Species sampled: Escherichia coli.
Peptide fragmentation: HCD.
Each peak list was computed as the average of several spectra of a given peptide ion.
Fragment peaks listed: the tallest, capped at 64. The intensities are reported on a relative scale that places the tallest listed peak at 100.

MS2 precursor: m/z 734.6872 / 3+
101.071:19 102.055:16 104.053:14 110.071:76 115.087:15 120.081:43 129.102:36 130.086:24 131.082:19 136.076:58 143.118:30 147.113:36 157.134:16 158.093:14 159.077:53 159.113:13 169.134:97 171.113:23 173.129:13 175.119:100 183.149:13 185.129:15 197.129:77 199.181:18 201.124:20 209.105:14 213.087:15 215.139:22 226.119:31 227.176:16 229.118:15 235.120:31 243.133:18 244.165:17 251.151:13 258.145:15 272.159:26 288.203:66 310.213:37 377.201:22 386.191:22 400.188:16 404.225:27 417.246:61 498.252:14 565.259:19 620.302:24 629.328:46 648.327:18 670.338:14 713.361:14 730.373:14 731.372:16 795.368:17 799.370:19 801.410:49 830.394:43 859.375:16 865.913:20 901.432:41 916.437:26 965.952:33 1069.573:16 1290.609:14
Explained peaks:
  175.119 y1
  110.071 H immonium
  288.203 y2
  417.246 y3
  159.077 b2
  801.410 y7
  629.328 y5
  965.952 y17++
  916.437 y8
  272.159 b3
  799.370 b8
  131.082 a2
  565.259 b6
  244.165 a3
  102.055 E immonium
  400.188 b8++
  730.373 y6
  1290.609 y11
  158.093 y1-NH3
  498.252 b10-H2O++
Potential peptides:
1) TGLEAAPHLTC[Carbamidomethyl]IDATPDELR and a sodium ion in place of a proton (+21.982 Da), position not fixed by the fragments	0.99
Protein match: 5,10-methylenetetrahydrofolate reductase (metF, P0AEZ1) | Protein positions: 81-100